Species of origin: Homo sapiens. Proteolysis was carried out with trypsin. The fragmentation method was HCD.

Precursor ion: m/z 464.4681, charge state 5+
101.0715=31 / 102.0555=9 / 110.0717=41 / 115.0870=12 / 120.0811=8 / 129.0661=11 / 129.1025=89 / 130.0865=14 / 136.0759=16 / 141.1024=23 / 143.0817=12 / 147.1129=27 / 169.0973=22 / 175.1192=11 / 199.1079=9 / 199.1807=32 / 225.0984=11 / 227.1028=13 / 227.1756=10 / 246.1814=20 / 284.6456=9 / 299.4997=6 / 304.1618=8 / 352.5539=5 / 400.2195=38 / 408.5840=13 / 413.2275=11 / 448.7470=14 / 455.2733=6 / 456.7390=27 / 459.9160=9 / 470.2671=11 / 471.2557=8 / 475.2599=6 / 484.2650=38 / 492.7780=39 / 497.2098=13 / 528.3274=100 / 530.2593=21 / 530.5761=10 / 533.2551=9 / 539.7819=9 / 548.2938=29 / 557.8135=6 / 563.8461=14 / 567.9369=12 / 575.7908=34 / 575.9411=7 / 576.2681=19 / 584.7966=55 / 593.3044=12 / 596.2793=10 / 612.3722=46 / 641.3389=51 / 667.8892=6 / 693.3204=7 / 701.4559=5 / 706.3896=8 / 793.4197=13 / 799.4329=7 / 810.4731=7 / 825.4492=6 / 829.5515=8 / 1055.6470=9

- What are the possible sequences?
  AAKEAKEAPAQPAPEKVKVEVK [very strong]

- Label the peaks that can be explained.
  * 101.0715 = Q immonium
* 102.0555 = E immonium
* 115.0870 = a2
* 129.1025 = y1-18
* 130.0865 = y1-17
* 143.0817 = b2
* 147.1129 = y1
* 246.1814 = y2
* 299.4997 = b9^3
* 352.5539 = y9^3
* 400.2195 = b4
* 408.5840 = y11^3
* 448.7470 = b9^2
* 471.2557 = b5
* 475.2599 = b10-18^2
* 484.2650 = b10^2
* 528.3274 = y9^2
* 539.7819 = b11-17^2
* 548.2938 = b11^2
* 563.8461 = y10^2
* 612.3722 = y11^2
* 667.8892 = y12-17^2
* 701.4559 = y6
* 799.4329 = b8
* 829.5515 = y7
* 1055.6470 = y9

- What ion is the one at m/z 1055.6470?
  Assignment for m/z 1055.6470: y9, i.e. the last 9 residues (PEKVKVEVK), charge 1+.

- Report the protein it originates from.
  Splicing factor 3A subunit 2 (SF3A2, Q15428), residues 86 to 107.

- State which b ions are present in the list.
  b2, b4, b5, b8, b9, b10 and b11.

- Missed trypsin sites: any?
  The peptide has 4, after K3, K6, K16 and K18.